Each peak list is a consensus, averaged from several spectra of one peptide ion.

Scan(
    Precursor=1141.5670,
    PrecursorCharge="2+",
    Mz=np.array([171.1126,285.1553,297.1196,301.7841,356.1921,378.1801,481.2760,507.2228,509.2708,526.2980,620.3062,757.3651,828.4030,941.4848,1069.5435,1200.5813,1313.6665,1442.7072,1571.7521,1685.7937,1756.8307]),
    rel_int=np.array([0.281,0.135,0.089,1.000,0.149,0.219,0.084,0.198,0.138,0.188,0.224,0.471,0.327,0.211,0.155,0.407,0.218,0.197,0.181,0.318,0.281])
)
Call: AVLGNAANEEIMQLAHLEC[Carbamidomethyl]AK
Assignment confidence: firm
Lower-ranked matches: nothing close
Modified residues: carbamidomethylation on C19 | From protein: Putative cation/proton antiporter YbaL (ybaL, P39830) | Taxon: Escherichia coli | Order not shown by the fragments: A1-V2, L3-A6, C19-K21
Marked peaks:
b2 171.1126
int(LGN) 285.1553
int(LGNA) 356.1921
y3 378.1801
y4 507.2228
b6-NH3 509.2708
b6 526.2980
y5 620.3062
y6 757.3651
y7 828.4030
y8 941.4848
y9 1069.5435
y10 1200.5813
y11 1313.6665
y12 1442.7072
y13 1571.7521
y14 1685.7937
y15 1756.8307

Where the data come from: Sample source (organism): Escherichia coli. Dissociation method: HCD.